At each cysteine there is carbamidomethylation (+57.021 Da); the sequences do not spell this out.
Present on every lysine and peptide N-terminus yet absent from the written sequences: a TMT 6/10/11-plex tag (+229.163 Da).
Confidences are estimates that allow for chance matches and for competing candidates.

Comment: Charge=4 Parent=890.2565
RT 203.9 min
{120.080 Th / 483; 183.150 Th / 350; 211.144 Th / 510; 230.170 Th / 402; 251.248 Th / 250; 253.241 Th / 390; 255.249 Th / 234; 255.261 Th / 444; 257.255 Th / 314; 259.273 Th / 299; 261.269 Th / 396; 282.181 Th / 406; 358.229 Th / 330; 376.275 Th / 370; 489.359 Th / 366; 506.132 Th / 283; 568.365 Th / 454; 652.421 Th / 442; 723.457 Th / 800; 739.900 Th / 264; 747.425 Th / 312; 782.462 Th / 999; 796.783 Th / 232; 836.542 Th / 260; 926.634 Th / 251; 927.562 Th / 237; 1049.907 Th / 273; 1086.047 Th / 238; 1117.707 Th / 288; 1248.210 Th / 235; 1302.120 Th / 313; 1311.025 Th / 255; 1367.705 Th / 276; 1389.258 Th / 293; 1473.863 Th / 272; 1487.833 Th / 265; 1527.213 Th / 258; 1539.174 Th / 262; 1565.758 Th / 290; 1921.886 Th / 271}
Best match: GAPLVDPGGKEIEDEFSQLPLAIAYLK
Match probability: 90%
PTMs: only the fixed ones
Chemical formula: C156[13C]12H268N33[15N]3O47
Explained intensity: 40%
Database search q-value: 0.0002
Protein match: Mitochondrial import inner membrane translocase subunit TIM50 (MGAL_10B025236, A0A8B6BG61)
Protein positions: 131-157
Precursor neutral mass: 3556.997 Da
Fragment matches:
b6	782.462
y4	723.457
Imm-F	120.080
b4	568.365
y3	652.421
int. APL	282.181
intact tag	230.170
y1	376.275
y2	489.359
b2	358.229
y8	1117.707
y5	836.542

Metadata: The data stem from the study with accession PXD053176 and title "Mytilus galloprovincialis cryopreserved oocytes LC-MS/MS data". The sample was prepared from Mytilus galloprovincialis. Sample conditions: material: oocytes; multiplexed conditions: seawater control, DMSO 1.5 M, ethylene glycol 1.5 M, each cryoprotectant with flash freezing or monitored slow freezing; fraction: 5. enzyme=trypsin. Mass spectrometer: LTQ Orbitrap Elite.